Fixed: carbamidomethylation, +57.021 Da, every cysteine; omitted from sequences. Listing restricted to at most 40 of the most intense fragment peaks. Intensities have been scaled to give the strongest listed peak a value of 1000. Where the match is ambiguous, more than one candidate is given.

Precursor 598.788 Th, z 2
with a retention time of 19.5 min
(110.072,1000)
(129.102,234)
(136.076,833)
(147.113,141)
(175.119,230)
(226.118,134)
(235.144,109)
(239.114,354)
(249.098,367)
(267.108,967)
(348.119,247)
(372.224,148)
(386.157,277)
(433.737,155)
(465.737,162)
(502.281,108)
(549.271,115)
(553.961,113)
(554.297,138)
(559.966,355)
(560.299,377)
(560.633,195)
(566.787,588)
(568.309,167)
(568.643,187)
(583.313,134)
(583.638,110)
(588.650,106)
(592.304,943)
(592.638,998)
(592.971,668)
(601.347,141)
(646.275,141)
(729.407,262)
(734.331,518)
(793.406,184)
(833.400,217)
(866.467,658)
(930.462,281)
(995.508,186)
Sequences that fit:
  HEHQVM(+15.99)LMR (60%)
  HEHQVMLM(+15.99)R (30%)
The peaks do not settle the modification site.
Protein's organism: Mus musculus
Peak identities (top candidate): 110.072: immonium H | 175.119: y1 | 239.114: a2 | 249.098: b2-H2O | 267.108: b2 | 386.157: b3-H2O | 433.737: y7-CH4SO^2 | 465.737: y7^2 | 502.281: y4-CH4SO | 566.787: precursor-CH4SO^2 | 601.347: y5-CH4SO | 729.407: y6-CH4SO | 793.406: y6 | 866.467: y7-CH4SO | 930.462: y7 | 995.508: y8-CH4SO

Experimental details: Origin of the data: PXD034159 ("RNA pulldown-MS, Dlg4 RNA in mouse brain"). In terms of species, the sample is from Mus musculus. Sample details: material: brain lysate; extract: RNA pulldown eluate (biotin elution). The protease here was trypsin. Acquisition was done on Q Exactive HF.